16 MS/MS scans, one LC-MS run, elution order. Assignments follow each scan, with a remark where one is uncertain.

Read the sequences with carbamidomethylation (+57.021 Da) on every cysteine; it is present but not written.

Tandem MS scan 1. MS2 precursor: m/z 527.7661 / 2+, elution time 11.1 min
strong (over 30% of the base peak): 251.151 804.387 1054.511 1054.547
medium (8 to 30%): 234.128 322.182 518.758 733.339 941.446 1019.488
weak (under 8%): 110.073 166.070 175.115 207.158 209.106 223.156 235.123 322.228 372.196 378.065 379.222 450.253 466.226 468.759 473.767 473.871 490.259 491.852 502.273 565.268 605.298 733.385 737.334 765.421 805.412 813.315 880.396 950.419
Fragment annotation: 175.115 (y1 +R); 490.259 (y4 +TVD); 605.298 (y5 +D); 733.339 (y7 +GA); 804.387 (y8 +A); 941.446 (y9 +H); 251.151 (b2 +LH); 322.182 (b3 +A); 379.222 (b4 +G); 450.253 (b5 +A); 565.268 (b6 +D); 880.396 (b9 +TVD); 372.196 (y3-NH3); 223.156 (a2); 518.758 (parent-H2O²⁺); 1054.511 (parent); 209.106 (internal HA); 110.073 (immonium H)
Proposed sequence: LHAGADTVDR
Conf.: 0.99
Other contenders: none in contention
Elemental formula: C43H71N15O16

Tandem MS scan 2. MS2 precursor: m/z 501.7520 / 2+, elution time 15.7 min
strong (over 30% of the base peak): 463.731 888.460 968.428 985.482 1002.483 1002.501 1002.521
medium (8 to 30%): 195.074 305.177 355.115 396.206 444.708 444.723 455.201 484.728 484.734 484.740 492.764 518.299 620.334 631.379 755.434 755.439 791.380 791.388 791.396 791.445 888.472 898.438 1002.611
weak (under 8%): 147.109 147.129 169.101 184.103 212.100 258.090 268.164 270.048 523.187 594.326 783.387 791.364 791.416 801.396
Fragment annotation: 147.109 (y1 +K); 305.177 (y3 +GT); 518.299 (y5 +NV); 631.379 (y6 +L); 791.416 (y7 +C); 396.206 (y7²⁺); 888.460 (y8 +P); 444.723 (y8²⁺); 212.100 (b2 +NP); 195.074 (b2-NH3); 355.115 (b3-NH3); 184.103 (a2); 492.764 (parent-H2O²⁺); 1002.501 (parent)
Proposed sequence: NPCLNVGTK
Conf.: 0.99
Other contenders: none in contention
Elemental formula: C41H71N13O14S

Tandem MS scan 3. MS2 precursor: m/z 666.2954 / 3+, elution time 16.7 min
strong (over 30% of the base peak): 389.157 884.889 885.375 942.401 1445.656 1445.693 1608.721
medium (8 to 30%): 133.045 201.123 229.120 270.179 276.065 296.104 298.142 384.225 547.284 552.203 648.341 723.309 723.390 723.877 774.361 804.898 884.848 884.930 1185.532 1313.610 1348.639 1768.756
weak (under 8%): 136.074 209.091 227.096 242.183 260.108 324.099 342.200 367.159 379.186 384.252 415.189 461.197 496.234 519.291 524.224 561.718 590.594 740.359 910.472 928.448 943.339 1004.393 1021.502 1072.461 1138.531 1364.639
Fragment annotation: 1348.639 (y12); 1445.656 (y13 +P); 723.309 (y13²⁺); 1608.721 (y14 +Y); 804.898 (y14²⁺); 1768.756 (y15 +C); 884.889 (y15²⁺); 942.401 (y16²⁺ +D); 229.120 (b2 +LD); 389.157 (b3 +C); 552.203 (b4 +Y); 201.123 (a2); 524.224 (a4); 276.065 (internal DC); 296.104 (internal CY-CO); 324.099 (internal CY); 133.045 (immonium C(cam)); 136.074 (immonium Y)
Proposed sequence: LDCYPEEGANKDACINK
Conf.: 0.90
Other contenders: none in contention
Elemental formula: C82H129N23O31S2; Protein match: P-type domain-containing protein (T265_03531, A0A074ZRA4); Position in protein: 38-54; Taxon: Opisthorchis viverrini

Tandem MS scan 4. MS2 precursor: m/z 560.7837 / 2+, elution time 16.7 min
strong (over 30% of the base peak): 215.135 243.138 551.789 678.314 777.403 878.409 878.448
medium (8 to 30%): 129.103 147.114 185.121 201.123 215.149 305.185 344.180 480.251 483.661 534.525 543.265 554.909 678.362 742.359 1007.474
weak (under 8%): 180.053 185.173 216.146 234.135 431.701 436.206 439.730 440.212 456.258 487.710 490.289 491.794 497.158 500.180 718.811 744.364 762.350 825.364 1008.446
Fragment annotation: 147.114 (y1 +K); 305.185 (y3 +AS); 678.314 (y6 +QNM); 777.403 (y7 +V); 878.448 (y8 +T); 439.730 (y8²⁺); 1007.474 (y9 +E); 243.138 (b2 +LE); 344.180 (b3 +T); 129.103 (y1-H2O); 215.135 (a2); 551.789 (parent-H2O²⁺); 201.123 (internal TV)
Proposed sequence: LETVQNMASK
Conf.: 0.99
Other contenders: none in contention
Elemental formula: C46H81N13O17S

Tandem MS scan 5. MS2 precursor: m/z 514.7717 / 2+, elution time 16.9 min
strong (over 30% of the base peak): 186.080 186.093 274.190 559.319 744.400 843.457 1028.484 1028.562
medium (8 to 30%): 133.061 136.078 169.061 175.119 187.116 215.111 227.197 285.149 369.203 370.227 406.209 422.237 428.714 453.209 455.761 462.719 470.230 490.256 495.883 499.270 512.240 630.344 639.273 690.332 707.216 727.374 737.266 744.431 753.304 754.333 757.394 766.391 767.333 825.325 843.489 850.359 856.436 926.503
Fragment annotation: 175.119 (y1 +R); 274.190 (y2 +V); 559.319 (y5 +GID); 630.344 (y6 +A); 744.400 (y7 +N); 843.457 (y8 +V); 422.237 (y8²⁺); 186.093 (b2 +GQ); 285.149 (b3 +V); 470.230 (b5 +NA); 727.374 (y7-NH3); 169.061 (b2-NH3); 453.209 (b5-NH3)
Proposed sequence: GQVNAGIDVR
Conf.: 0.90
Other contenders: none in contention
Elemental formula: C42H73N15O15

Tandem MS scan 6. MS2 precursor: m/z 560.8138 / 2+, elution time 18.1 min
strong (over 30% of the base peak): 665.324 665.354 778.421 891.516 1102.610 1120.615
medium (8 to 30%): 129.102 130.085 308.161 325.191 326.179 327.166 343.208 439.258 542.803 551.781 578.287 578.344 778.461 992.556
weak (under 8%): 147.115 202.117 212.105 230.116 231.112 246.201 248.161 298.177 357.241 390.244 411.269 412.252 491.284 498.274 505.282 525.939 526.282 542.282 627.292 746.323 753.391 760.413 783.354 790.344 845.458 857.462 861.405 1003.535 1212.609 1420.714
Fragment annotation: 147.115 (y1 +K); 390.244 (y4 +GSV); 491.284 (y5 +T); 665.354 (y7 +SS); 778.421 (y8 +L); 891.516 (y9 +I); 992.556 (y10 +T); 230.116 (b2 +QT); 343.208 (b3 +I); 129.102 (y1-H2O); 130.085 (y1-NH3); 760.413 (y8-H2O); 212.105 (b2-H2O); 325.191 (b3-H2O); 326.179 (b3-NH3); 439.258 (b4-NH3); 526.282 (b5-NH3); 857.462 (b9-H2O); 202.117 (a2)
Proposed sequence: QTILSSTGSVK
Conf.: 0.99
Other contenders: none in contention
Elemental formula: C47H85N13O18; Protein match: Transporter, major facilitator family protein (X801_03942, A0A1S8X0M9); Position in protein: 277-287; Taxon: Opisthorchis viverrini

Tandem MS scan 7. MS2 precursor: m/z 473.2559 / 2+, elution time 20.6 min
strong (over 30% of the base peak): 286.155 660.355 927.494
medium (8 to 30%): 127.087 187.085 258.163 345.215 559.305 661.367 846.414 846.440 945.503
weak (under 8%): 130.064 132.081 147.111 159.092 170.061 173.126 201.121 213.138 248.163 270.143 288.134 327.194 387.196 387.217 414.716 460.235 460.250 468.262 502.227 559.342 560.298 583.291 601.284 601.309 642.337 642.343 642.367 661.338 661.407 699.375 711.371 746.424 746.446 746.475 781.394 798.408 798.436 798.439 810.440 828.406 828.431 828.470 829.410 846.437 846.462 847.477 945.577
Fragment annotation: 147.111 (y1 +K); 248.163 (y2 +T); 345.215 (y3 +P); 460.235 (y4 +D); 559.305 (y5 +V); 660.355 (y6 +T); 846.437 (y7 +W); 286.155 (b2 +VW); 387.196 (b3 +T); 601.309 (b5 +VD); 327.194 (y3-H2O); 642.343 (y6-H2O); 828.431 (y7-H2O); 829.410 (y7-NH3); 414.716 (y7-H2O²⁺); 468.262 (b4-H2O); 583.291 (b5-H2O); 781.394 (b7-H2O); 258.163 (a2); 945.503 (parent); 173.126 (internal TV-CO); 201.121 (internal TV); 288.134 (internal WT); 502.227 (internal WTVD); 159.092 (immonium W); 661.367 (y6 isotope)
Proposed sequence: VWTVDPTK
Conf.: 0.99
Other contenders: none in contention
Elemental formula: C44H68N10O13

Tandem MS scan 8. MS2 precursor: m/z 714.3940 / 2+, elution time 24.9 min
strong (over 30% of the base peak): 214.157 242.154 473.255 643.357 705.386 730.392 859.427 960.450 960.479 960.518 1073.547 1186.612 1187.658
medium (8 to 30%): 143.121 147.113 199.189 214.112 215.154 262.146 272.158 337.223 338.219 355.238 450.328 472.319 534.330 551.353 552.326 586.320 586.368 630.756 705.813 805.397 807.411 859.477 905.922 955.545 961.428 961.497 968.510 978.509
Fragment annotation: 262.146 (y2 +SR); 473.255 (y4 +PN); 586.320 (y5 +L); 643.357 (y6 +G); 730.392 (y7 +S); 859.427 (y8 +E); 960.479 (y9 +T); 1073.547 (y10 +L); 1186.612 (y11 +L); 242.154 (b2 +QI); 355.238 (b3 +L); 955.545 (b9); 337.223 (b3-H2O); 338.219 (b3-NH3); 551.353 (b5-H2O); 552.326 (b5-NH3); 214.157 (a2); 705.386 (parent-H2O²⁺); 961.497 (y9 isotope)
Proposed sequence: QILLTESGLPNSR
Conf.: 0.99
Other contenders: none in contention
Elemental formula: C61H106N18O21

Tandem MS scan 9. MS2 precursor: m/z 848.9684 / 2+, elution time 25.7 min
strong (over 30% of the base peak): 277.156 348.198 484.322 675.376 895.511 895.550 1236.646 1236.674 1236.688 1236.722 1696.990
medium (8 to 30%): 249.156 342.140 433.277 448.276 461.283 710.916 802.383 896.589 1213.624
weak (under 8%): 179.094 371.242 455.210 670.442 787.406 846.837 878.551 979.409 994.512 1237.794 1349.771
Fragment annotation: 371.242 (y3 +PVR); 484.322 (y4 +L); 895.550 (y8); 448.276 (y8²⁺); 1236.646 (y11 +PED); 1349.771 (y12 +L); 675.376 (y12²⁺); 710.916 (y13²⁺ +A); 277.156 (b2 +IY); 348.198 (b3 +A); 461.283 (b4 +L); 802.383 (b7 +PED); 1213.624 (b11); 878.551 (y8-NH3); 249.156 (a2)
Proposed sequence: IYALPEDPKADLPVR
Conf.: 0.90
Other contenders: none in contention
Elemental formula: C78H125N19O23

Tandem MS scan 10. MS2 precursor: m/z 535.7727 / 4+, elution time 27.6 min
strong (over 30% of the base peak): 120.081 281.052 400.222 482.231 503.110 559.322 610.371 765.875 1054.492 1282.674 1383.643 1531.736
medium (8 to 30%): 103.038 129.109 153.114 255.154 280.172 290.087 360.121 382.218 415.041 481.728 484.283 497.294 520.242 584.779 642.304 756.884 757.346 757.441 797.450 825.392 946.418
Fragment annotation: 1054.492 (y8); 1383.643 (y11 +TDI); 765.875 (y12²⁺ +F); 400.222 (b4); 497.294 (b5 +P); 610.371 (b6 +L); 757.441 (b7 +F); 756.884 (y12-H2O²⁺); 757.346 (y12-NH3²⁺); 382.218 (b4-H2O); 120.081 (immonium F)
Proposed sequence: KVGDPLFTDICEYRVEAK
Conf.: 0.60
Other contenders: anything else (prob. 0.40)

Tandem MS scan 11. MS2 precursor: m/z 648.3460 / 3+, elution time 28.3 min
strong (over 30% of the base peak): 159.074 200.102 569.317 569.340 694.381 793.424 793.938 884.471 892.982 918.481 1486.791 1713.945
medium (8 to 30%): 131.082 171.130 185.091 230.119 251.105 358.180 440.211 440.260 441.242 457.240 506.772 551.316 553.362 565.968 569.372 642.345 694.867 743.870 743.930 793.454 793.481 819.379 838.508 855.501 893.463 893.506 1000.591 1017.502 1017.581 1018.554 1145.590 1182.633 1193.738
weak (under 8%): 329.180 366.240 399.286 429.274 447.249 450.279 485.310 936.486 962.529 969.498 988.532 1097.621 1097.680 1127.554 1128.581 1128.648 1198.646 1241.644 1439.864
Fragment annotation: 569.340 (y5); 969.498 (y8 +ERD); 694.381 (y12²⁺); 1486.791 (y13 +V); 743.870 (y13²⁺); 793.424 (y14²⁺ +V); 1713.945 (y15 +Q); 892.982 (y16²⁺ +A); 159.074 (b2 +SA); 230.119 (b3 +A); 358.180 (b4 +Q); 457.240 (b5 +V); 551.316 (y5-H2O); 884.471 (y16-NH3²⁺); 440.211 (b5-NH3); 1241.644 (b12-H2O); 131.082 (a2); 642.345 (parent-H2O³⁺); 200.102 (internal AQ); 793.938 (y14²⁺ isotope)
Proposed sequence: SAAQVVFGTIERDPPIDK
Conf.: 0.90
Other contenders: none in contention
Elemental formula: C86H139N23O28; Protein match: ABC transporter, ATP-binding protein (T265_13344, A0A075A1W2); Position in protein: 303-320; Taxon: Opisthorchis viverrini

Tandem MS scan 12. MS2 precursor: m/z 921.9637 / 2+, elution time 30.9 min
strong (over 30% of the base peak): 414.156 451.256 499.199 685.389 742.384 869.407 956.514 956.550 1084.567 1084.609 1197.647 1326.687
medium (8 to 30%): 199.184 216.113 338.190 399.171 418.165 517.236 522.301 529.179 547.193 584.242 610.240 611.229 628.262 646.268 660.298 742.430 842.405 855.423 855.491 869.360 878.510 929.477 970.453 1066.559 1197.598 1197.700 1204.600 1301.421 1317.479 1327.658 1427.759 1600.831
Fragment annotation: 338.190 (y2 +YR); 451.256 (y3 +I); 522.301 (y4 +A); 685.389 (y5 +Y); 742.384 (y6 +G); 855.491 (y7 +I); 956.514 (y8 +T); 1084.567 (y9 +Q); 1197.647 (y10 +L); 1326.687 (y11 +E); 1427.759 (y12 +T); 517.236 (b5); 646.268 (b6 +E); 1066.559 (y9-H2O); 499.199 (b5-H2O); 628.262 (b6-H2O); 869.407 (b8-H2O); 970.453 (b9-H2O)
Proposed sequence: VDSNTELQTIGYAIYR
Conf.: 0.99
Other contenders: none in contention
Elemental formula: C81H127N21O28; Protein match: Calpain catalytic domain-containing protein (T265_11348, A0A074YYZ2); Position in protein: 474-489; Taxon: Opisthorchis viverrini

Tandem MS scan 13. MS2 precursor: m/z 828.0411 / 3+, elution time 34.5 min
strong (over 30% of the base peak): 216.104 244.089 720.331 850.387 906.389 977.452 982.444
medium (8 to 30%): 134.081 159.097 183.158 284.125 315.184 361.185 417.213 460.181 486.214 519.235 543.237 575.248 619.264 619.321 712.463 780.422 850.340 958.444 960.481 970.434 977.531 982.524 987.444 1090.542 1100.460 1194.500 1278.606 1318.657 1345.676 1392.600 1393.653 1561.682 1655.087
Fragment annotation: 417.213 (y3 +NQR); 619.264 (y5 +SD); 720.331 (y6 +T); 906.389 (y7 +W); 977.452 (y8 +A); 1090.542 (y9 +L); 982.444 (y17²⁺); 244.089 (b2 +NE); 519.235 (b4 +FQ); 850.387 (b7 +PFS); 1392.600 (b12); 987.444 (b9-NH3); 216.104 (a2); 460.181 (internal CDLA)
Proposed sequence: NEFQPFSGPICDLAWTSDNQR
Conf.: 0.90
Other contenders: none in contention
Elemental formula: C108H156N30O36S; Protein match: WD domain, G-beta repeat protein (X801_10615, A0A1S8WH45); Position in protein: 96-116; Taxon: Opisthorchis viverrini

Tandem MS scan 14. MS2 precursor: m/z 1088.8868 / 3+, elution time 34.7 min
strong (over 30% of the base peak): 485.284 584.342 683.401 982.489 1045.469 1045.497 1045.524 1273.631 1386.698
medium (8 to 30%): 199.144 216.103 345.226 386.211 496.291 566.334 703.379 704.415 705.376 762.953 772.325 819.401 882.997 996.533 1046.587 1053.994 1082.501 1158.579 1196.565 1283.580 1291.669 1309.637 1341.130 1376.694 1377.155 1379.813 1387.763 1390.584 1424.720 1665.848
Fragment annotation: 345.226 (y3 +AVR); 819.401 (y7); 1045.497 (y9 +PE); 1158.579 (y10 +I); 1273.631 (y11 +D); 1386.698 (y12 +L); 1291.669 (y23²⁺); 1341.130 (y24²⁺ +V); 1376.694 (y25²⁺ +A); 199.144 (b2 +VV); 584.342 (b6); 683.401 (b7 +V); 1665.848 (b16); 996.533 (b19²⁺ +VNL); 496.291 (b5-NH3); 566.334 (b6-H2O); 1045.524 (b20-NH3²⁺); 216.103 (internal SQ); 386.211 (internal SQVA)
Proposed sequence: VVSQVAVPNKELDDGNVNLDIPEDVMEAVR
Conf.: 0.90
Other contenders: none in contention
Elemental formula: C139H230N38O50S

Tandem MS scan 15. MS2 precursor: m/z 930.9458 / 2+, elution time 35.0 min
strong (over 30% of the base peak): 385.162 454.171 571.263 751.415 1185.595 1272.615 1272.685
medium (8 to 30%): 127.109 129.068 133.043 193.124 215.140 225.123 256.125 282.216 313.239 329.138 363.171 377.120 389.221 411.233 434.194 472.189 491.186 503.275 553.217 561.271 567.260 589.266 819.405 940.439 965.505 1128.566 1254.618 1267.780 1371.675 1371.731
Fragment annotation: 751.415 (y6); 965.505 (y8 +DV); 1128.566 (y9 +Y); 1185.595 (y10 +G); 1272.615 (y11 +S); 1371.675 (y12 +V); 589.266 (b5); 1254.618 (y11-H2O); 225.123 (b2-H2O); 385.162 (b3-H2O); 472.189 (b4-H2O); 571.263 (b5-H2O); 215.140 (a2); 561.271 (a5); 133.043 (immonium C(cam))
Proposed sequence: ELCSVSGYDVTFGLWK
Conf.: 0.90
Other contenders: none in contention
Elemental formula: C85H125N19O26S; Protein match: Amidase (X801_01504, A0A1S8X833); Position in protein: 111-126; Taxon: Opisthorchis viverrini

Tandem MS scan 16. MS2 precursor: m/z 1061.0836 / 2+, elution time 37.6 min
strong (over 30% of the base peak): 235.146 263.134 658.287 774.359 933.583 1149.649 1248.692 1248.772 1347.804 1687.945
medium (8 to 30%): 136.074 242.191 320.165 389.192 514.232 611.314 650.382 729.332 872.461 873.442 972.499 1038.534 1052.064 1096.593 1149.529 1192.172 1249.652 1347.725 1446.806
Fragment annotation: 650.382 (y5); 933.583 (y8 +GIL); 1149.649 (y10 +TD); 1248.692 (y11 +V); 1347.804 (y12 +V); 1446.806 (y13 +V); 1687.945 (y16 +PSG); 263.134 (b2 +YV); 320.165 (b3 +G); 774.359 (b8); 873.442 (b9 +V); 972.499 (b10 +V); 514.232 (b5-NH3); 658.287 (b7-NH3); 235.146 (a2); 1052.064 (parent-H2O²⁺); 136.074 (immonium Y)
Proposed sequence: YVGNPSGVVVTDGILNLYLK
Conf.: 0.90
Other contenders: none in contention
Elemental formula: C98H157N23O29

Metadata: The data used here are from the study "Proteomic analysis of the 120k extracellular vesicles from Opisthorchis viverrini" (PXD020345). Species: Opisthorchis viverrini. The study characterises the proteome of purified 120k extracellular vesicles secreted by adult Opisthorchis viverrini liver flukes. The vesicles were split by sequential extraction into surface peptides released by trypsin shaving, intravesicular cargo proteins and membrane proteins. Cargo and membrane proteins were each run on a gel and cut into five slices. Vesicles from adult fluke culture medium purified by ultracentrifugation and an iodixanol gradient; trypsin shaving, sonication cargo release, Triton/SDS membrane solubilisation; in-gel digestion (5 slices); Eksigent nanoLC C18, TripleTOF 6600, positive mode, information-dependent acquisition. The sample: material: 120k extracellular vesicles from adult worm excretory/secretory products; medium: RPMI 1640 with 1% glucose; extract: intravesicular cargo proteins (sonication release); fraction: gel slice 2. Proteolytic enzyme: trypsin. Analysis was carried out on TripleTOF 6600.